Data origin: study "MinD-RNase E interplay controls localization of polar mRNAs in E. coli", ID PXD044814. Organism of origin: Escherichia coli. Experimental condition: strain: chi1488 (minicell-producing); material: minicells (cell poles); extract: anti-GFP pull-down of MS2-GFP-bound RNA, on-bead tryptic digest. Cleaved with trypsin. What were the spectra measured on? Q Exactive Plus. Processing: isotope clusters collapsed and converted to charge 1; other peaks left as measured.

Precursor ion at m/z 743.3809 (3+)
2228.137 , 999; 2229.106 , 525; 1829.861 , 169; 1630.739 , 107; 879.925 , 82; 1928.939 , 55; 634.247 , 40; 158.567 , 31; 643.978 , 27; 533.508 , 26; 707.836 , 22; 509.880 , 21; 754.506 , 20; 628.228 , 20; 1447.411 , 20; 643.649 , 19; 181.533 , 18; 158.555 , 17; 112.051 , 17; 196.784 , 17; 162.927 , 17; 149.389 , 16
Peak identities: y12(2+) = 707.836, y14 = 1630.739, y15(2+) = 879.925, y16 = 1829.861, y17 = 1928.939, y17(3+) = 643.649, prec = 2228.137, y17(3+) M+1 = 643.978
Proposed peptide: LSVVAKSEPQDEQSRSQSPR - 90%
PTMs: none
Theoretical neutral mass: 2227.1193 Da
Error: +0.7 ppm
Intensity explained: 65%
Backbone bonds with an ion: 5 of 19
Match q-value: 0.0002
From protein: Chemotaxis protein CheA (cheA, P07363)
Position in protein: 141-160
Taxon: Escherichia coli
Measured neutral mass: 2227.121 Da
Order taken from the database: L1-V3, S7-E8, P9-R20